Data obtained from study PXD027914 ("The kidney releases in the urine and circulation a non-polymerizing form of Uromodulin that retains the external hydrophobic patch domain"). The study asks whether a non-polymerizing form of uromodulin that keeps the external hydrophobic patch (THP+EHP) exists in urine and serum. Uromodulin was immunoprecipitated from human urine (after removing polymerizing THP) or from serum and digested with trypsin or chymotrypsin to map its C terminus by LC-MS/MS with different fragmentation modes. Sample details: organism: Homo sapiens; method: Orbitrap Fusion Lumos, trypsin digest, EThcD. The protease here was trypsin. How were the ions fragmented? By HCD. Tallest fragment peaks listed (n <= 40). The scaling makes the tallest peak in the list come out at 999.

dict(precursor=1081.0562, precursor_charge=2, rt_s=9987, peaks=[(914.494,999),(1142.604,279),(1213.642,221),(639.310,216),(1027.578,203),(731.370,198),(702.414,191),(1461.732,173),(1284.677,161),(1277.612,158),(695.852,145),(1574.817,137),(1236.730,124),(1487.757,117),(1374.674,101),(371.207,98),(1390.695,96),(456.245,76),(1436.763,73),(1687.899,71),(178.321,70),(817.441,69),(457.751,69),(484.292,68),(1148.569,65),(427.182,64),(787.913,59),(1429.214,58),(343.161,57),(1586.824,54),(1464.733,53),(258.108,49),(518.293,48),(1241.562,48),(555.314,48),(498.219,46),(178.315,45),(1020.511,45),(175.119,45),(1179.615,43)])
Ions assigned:
175.119: y1
1374.674: y12
1487.757: y13
1586.824: y14
Best candidate: ELNFAVIDEVDSILIDEAR
Match probability: 0.60